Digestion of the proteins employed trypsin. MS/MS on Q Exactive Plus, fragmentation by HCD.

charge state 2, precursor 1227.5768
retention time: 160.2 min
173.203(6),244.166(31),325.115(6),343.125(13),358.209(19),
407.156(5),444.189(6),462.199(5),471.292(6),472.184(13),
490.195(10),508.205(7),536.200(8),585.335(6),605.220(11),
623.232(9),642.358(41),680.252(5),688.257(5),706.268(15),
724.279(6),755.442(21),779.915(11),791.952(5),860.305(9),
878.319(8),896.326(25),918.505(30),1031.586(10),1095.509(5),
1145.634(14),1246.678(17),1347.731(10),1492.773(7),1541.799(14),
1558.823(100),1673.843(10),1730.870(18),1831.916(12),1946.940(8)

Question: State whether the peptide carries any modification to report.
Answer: No, nothing to report.

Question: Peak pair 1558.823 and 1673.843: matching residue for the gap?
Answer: Gap 115.020: aspartate (D), residue mass 115.027.

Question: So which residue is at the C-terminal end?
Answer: Lysine [K].

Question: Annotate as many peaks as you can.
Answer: 244.166 is y2 +PK, 358.209 is y3 +N, 471.292 is y4 +L, 585.335 is y5 +N, 642.358 is y6 +G, 755.442 is y7 +L, 918.505 is y8 +Y, 1031.586 is y9 +L, 1145.634 is y10 +N, 1246.678 is y11 +T, 1347.731 is y12 +T, 1558.823 is y14 +PN, 779.915 is y14^2+, 1673.843 is y15 +D, 1730.870 is y16 +G, 1831.916 is y17 +T, 1946.940 is y18 +D, 508.205 is b5, 623.232 is b6 +D, 724.279 is b7 +T, 896.326 is b9 +GD, 1541.799 is y14-NH3, 343.125 is b4-H2O, 490.195 is b5-H2O, 605.220 is b6-H2O, 706.268 is b7-H2O, 878.319 is b9-H2O, 407.156 is internal GSFD

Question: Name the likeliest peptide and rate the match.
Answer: ESGSFDTGDPNTTNLYLGNLNPK 99%

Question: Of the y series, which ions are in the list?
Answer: y2, y3, y4, y5, y6, y7, y8, y9, y10, y11, y12, y14, y15, y16, y17 and y18.

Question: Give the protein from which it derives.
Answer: LD23810p (CG9346, Q7K0X5), residues 204 to 226.

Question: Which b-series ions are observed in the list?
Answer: b5, b6, b7 and b9.